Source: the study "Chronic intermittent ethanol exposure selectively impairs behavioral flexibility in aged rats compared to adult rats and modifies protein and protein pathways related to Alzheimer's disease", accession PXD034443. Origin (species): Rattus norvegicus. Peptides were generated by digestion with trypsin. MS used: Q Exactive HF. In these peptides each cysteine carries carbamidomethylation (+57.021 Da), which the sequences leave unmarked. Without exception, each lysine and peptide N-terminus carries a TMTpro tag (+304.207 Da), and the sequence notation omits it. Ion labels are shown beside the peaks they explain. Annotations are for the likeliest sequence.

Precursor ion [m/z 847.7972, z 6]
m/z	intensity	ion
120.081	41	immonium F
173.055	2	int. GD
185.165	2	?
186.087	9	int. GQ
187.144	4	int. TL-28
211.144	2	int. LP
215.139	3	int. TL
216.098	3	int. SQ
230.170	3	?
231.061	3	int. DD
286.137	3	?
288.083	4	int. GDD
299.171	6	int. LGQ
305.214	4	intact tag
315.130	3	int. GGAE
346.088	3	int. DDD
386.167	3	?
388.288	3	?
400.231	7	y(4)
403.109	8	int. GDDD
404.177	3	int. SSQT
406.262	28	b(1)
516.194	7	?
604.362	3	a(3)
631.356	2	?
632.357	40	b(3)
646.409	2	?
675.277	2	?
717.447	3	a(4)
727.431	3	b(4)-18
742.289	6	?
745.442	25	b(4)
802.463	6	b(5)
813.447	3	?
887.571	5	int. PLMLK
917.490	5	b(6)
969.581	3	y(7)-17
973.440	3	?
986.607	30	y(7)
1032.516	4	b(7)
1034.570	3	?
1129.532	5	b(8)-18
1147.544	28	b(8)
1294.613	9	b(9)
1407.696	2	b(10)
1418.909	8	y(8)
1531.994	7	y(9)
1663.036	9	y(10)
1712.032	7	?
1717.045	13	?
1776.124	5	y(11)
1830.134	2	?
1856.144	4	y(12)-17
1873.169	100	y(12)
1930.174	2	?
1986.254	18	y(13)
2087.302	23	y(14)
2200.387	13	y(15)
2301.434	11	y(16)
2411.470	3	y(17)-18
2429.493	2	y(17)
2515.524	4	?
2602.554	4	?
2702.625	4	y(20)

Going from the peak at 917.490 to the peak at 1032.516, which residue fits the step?
For a gap of 115.026, the match is aspartate (D), with residue mass 115.027.

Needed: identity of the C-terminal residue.
R, arginine.

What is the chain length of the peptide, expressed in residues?
40 residues.

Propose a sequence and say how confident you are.
TPELGDDDFLGGAECSLGQIVSSQTLTLPLMLKPGKPAGR 99%

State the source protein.
Copine-1 (Cpne1, D4A1R8), residues 84 to 123.

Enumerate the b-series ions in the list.
b1, b3, b4, b5, b6, b7, b8, b9 and b10.